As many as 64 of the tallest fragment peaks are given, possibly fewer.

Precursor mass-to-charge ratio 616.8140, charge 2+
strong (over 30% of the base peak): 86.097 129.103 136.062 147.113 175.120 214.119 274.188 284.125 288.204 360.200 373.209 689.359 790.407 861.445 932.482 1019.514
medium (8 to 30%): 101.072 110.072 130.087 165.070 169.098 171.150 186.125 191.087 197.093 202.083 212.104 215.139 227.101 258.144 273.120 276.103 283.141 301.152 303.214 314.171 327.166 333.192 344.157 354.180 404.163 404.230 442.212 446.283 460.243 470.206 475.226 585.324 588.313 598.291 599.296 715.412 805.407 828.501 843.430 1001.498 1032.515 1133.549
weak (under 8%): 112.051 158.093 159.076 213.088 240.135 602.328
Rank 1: VNSAATTLDNAR - 99%
Molecular formula: C49H85N17O20; Precursor error: -1.8 ppm; Order not fixed by the main ion series: N10-A11
Labelled peaks: 175.120 y(1) +R, 360.200 y(3) +NA, 475.226 y(4) +D, 588.313 y(5) +L, 689.359 y(6) +T, 790.407 y(7) +T, 861.445 y(8) +A, 932.482 y(9) +A, 1019.514 y(10) +S, 1133.549 y(11) +N, 214.119 b(2) +VN, 301.152 b(3) +S, 158.093 y(1)-NH3, 843.430 y(8)-H2O, 1001.498 y(10)-H2O, 197.093 b(2)-NH3, 283.141 b(3)-H2O, 284.125 b(3)-NH3, 354.180 b(4)-H2O, 186.125 a(2), 159.076 SA internal, 202.083 NS internal, 215.139 TL internal, 273.120 NSA internal, 344.157 NSAA internal, 86.097 imm L/I

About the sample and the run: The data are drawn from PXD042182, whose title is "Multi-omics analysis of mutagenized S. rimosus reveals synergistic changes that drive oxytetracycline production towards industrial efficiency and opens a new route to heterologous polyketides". The sample was sourced from Streptomyces rimosus subsp. rimosus. Sample details: material: cells. Digestion was done with trypsin. MS/MS acquired on Q Exactive HF. Charge deconvolution was applied to those fragments whose charge was readable.